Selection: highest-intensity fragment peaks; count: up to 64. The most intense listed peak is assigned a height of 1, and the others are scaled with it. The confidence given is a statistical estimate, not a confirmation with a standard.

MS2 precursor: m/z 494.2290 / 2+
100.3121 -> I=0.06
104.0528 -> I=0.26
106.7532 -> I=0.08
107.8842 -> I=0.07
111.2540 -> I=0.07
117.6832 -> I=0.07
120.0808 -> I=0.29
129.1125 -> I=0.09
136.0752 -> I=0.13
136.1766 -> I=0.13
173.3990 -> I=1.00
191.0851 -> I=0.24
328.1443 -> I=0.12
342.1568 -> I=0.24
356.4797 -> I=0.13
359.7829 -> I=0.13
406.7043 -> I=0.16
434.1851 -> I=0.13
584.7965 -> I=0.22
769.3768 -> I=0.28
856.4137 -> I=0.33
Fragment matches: 342.16: y2 +HW | 769.38: y6 | 856.41: y7 +S | 191.09: a2 | 104.05: imm M
Assignment: MSGWLAHW
Chance of being right: 0.80
Precursor neutral mass: 986.443 Da

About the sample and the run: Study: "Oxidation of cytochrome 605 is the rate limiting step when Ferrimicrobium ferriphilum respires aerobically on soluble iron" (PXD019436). Source species: Ferrimicrobium acidiphilum DSM 19497. The proteins underwent trypsin digestion. Precursors were fragmented using HCD; instrument: Orbitrap Fusion.